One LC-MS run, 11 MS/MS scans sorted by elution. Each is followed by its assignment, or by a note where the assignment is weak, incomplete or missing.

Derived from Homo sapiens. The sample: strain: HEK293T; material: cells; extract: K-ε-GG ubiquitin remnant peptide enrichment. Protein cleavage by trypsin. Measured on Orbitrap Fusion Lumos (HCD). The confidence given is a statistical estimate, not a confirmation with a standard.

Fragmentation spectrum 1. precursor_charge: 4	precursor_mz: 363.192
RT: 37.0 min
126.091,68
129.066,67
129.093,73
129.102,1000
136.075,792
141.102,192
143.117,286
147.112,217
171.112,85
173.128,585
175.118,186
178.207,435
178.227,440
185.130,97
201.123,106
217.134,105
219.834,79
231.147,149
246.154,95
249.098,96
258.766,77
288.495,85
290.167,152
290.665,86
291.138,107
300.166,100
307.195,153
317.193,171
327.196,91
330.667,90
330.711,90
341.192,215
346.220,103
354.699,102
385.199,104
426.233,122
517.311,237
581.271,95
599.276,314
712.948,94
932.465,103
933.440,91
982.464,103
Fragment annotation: 147.112 y1 +K | 341.192 y3 +HG | 599.276 y5 +EE | 385.199 y7²⁺ +GI | 129.102 y1-H2O | 581.271 y5-H2O | 291.138 y5-H2O²⁺ | 136.075 imm Y
Candidates, best first: {"K[GG]FKYGIEEHGK": "about even", "KFK[GG]YGIEEHGK": "about even"}

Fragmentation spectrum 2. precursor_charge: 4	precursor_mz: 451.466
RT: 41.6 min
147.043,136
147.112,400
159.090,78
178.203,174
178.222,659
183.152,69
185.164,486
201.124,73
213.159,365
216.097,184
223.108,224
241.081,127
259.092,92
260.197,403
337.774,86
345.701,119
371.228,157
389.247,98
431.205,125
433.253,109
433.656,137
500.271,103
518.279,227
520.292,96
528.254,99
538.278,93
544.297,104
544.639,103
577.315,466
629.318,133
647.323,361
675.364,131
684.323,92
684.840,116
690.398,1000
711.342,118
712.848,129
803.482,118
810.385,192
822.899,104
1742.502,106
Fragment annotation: 147.112 y1 +K | 260.197 y2 +I | 518.279 y4 +EE | 647.323 y5 +E | 810.385 y6 +Y | 712.848 y10²⁺ | 371.228 y3-H2O | 500.271 y4-H2O | 629.318 y5-H2O | 223.108 a2
Candidates, best first: {"YSQKEDK[GG]YEEEIK": "about even", "YSQK[GG]EDKYEEEIK": "about even"}

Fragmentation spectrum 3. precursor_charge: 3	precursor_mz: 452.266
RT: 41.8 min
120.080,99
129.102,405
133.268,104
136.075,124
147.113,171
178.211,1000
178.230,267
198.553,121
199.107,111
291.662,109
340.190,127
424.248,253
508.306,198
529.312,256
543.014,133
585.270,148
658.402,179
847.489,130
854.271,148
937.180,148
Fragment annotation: 147.113 y1 +K | 508.306 b3 +K[GG]KH | 847.489 b6 +PEL | 424.248 b6²⁺ | 129.102 y1-H2O | 120.080 imm F
Candidates, best first: {"K[GG]KHPELITFK": "more likely than not", "KK[GG]HPELITFK": "less likely"}

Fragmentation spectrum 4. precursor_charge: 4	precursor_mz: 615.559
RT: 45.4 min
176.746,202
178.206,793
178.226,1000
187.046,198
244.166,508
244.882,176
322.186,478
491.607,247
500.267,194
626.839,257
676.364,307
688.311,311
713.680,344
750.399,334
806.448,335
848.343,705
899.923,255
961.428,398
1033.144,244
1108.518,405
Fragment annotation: 244.166 y2 +PK | 688.311 y6 | 848.343 y7 +C[Carbamidomethyl] | 961.428 y8 +L | 899.923 y14²⁺ | 322.186 b3 +LAH | 626.839 b10²⁺ | 676.364 b11²⁺ +V | 500.267 b12³⁺ +F | 806.448 b13²⁺ +L
Candidates, best first: {"LAHPNKPK[GG]DHVFLC[Carbamidomethyl]EGEEPK": "highly likely", "LAHPNK[GG]PKDHVFLC[Carbamidomethyl]EGEEPK": "less likely"}

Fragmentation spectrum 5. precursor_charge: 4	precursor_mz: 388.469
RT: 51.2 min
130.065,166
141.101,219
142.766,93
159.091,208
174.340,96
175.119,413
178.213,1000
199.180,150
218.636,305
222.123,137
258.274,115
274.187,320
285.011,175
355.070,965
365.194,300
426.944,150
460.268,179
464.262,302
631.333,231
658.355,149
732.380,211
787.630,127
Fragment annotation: 175.119 y1 +R | 274.187 y2 +V | 460.268 y3 +W | 631.333 y5 +GN | 732.380 y6 +T | 365.194 b4 | 464.262 b5 +V | 222.123 y3-NH3²⁺ | 159.091 imm W
Candidates, best first: {"GVHAVLK[GG]TGNWVR": "almost certain"}

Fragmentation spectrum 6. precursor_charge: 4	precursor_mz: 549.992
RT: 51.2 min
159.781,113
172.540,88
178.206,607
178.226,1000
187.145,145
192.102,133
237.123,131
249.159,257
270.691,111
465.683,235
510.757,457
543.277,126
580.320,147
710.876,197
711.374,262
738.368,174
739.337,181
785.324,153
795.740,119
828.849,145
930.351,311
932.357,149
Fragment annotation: 930.351 y7 | 465.683 y7²⁺ | 785.324 y12²⁺ | 828.849 y13²⁺ +S | 237.123 a2
Candidates, best first: {"YTIYSPK[GG]DGQPC[Carbamidomethyl]MDHDR": "about even"}

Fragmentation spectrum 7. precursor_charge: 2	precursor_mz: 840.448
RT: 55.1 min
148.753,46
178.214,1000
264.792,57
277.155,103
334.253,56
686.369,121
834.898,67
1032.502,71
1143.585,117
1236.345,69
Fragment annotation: 686.369 y6 | 1143.585 y9 +SK[GG]Q | 277.155 b2 +YL
Candidates, best first: {"YLLFSK[GG]QPSQAQR": "highly likely"}

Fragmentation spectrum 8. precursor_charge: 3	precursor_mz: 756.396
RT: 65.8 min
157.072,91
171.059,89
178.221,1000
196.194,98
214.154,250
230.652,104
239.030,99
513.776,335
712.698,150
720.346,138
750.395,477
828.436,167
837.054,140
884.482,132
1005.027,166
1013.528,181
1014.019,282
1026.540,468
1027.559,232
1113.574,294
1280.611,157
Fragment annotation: 1026.540 y7 | 513.776 y7²⁺ | 1113.574 y8 +S | 884.482 y14²⁺ | 1013.528 y16²⁺ +EE | 214.154 a2 | 750.395 parent-H2O³⁺
Candidates, best first: {"QIEELKGQEVSPK[GG]VYFMK": "about even", "QIEELKGQEVSPKVYFMK[GG]": "less likely"}

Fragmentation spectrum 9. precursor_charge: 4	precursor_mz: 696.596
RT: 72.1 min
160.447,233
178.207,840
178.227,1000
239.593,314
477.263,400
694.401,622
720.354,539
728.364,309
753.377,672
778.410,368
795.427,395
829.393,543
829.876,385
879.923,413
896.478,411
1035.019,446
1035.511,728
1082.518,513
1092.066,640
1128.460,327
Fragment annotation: 694.401 y5 | 1082.518 y8 +WSD | 720.354 y12²⁺ | 829.393 y14²⁺ +SM | 879.923 y15²⁺ +T | 795.427 b8 | 1035.511 y18-H2O²⁺ | 778.410 b8-NH3
Candidates, best first: {"VNAVNPTVVMTSMGQATWSDPHK[GG]AK": "more likely than not", "VNAVNPTVVMTSMGQATWSDPHKAK[GG]": "less likely"}

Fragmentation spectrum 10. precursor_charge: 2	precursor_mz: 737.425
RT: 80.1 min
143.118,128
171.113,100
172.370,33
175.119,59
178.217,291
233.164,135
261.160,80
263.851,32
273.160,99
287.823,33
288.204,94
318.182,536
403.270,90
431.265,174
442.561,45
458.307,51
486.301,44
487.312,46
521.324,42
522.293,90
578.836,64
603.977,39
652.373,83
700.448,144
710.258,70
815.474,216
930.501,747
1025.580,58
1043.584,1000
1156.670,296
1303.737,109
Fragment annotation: 175.119 y1 +R | 288.204 y2 +L | 458.307 y4 +GI | 700.448 y5 +K[GG] | 815.474 y6 +D | 930.501 y7 +D | 1043.584 y8 +I | 522.293 y8²⁺ | 1156.670 y9 +I | 578.836 y9²⁺ | 1303.737 y10 +F | 652.373 y10²⁺ | 171.113 b2 +GL | 318.182 b3 +F | 431.265 b4 +I | 1025.580 y8-H2O | 143.118 a2 | 403.270 a4 | 233.164 int LF-CO | 261.160 int LF
Candidates, best first: {"GLFIIDDK[GG]GILR": "almost certain"}

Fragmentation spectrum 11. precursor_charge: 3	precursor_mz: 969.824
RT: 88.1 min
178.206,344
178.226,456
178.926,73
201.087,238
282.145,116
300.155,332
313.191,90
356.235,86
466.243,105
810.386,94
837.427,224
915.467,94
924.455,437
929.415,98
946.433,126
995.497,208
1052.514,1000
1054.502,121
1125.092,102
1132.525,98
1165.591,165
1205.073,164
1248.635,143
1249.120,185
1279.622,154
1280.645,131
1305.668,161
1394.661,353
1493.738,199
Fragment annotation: 466.243 y3 +YQR | 837.427 y7 | 924.455 y8 +S | 995.497 y9 +A | 1052.514 y10 +G | 1165.591 y11 +L | 1394.661 y13 +DN | 1493.738 y14 +V | 201.087 b2 +EA | 300.155 b3 +V | 946.433 b9 | 282.145 b3-H2O | 929.415 b9-NH3
Candidates, best first: {"EAVLSC[Carbamidomethyl]SQALK[GG]IVDNLGASGNSLYQR": "highly likely"}